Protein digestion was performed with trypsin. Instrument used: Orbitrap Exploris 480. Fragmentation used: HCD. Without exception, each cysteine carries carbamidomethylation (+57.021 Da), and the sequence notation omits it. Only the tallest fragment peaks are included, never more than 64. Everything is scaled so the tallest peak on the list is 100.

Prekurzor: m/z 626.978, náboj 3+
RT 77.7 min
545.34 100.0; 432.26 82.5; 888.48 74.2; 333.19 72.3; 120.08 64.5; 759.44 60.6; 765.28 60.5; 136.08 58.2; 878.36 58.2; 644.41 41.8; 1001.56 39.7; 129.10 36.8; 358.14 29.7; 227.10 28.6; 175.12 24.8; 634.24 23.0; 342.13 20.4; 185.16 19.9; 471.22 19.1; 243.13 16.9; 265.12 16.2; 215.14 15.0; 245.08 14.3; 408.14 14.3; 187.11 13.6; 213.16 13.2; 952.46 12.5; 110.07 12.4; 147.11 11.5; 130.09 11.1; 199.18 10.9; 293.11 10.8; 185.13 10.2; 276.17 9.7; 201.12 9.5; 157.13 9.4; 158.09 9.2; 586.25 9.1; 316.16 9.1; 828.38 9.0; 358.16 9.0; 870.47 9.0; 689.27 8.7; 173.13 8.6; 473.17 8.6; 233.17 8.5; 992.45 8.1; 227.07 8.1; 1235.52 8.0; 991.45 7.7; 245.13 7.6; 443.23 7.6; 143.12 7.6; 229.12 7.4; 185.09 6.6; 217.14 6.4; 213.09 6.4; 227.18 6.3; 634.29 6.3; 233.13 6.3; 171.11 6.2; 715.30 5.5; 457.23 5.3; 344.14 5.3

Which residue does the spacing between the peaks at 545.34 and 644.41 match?
Delta = 99.07; match: valine (V) (residue mass 99.07).

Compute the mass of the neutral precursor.
1877.912 Da, found by subtracting 1.00728 from the m/z and multiplying the difference by 3.

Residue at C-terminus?
R = arginine.

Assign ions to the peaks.
m/z 136.08: Y immonium
m/z 158.09: y1-17
m/z 175.12: y1
m/z 185.09: int DP-28
m/z 185.16: int VL-28
m/z 199.18: int II-28
m/z 213.09: int DP
m/z 213.16: int VL
m/z 215.14: int IE-28
m/z 217.14: int MI-28
m/z 227.07: int ED-18
m/z 227.10: int PE
m/z 227.18: int II
m/z 243.13: int IE
m/z 245.08: int ED
m/z 245.13: int MI
m/z 265.12: a2
m/z 276.17: y2
m/z 293.11: b2
m/z 316.16: y3-17
m/z 333.19: y3
m/z 342.13: int EDP
m/z 344.14: int EDV
m/z 408.14: b3
m/z 432.26: y4
m/z 457.23: int IEDV
m/z 471.22: int PEMI
m/z 473.17: int DPEM
m/z 545.34: y5
m/z 634.24: b5
m/z 644.41: y6
m/z 759.44: y7
m/z 765.28: b6
m/z 870.47: y8-18
m/z 878.36: b7
m/z 888.48: y8
m/z 991.45: b8
m/z 992.45: b8 M+1
m/z 1001.56: y9
m/z 1235.52: b10

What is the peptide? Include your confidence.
{"YEDPEMIIEDVLVGTR": "99%"}

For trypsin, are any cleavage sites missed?
It has none.

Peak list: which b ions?
b2, b3, b5, b6, b7, b8 and b10.

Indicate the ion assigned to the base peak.
Identity of m/z 545.34: y5 - the last 5 residues (LVGTR), charge 1+.

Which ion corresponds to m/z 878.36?
It is b7 at m/z 878.36: the first 7 residues (YEDPEMI), charge 1+.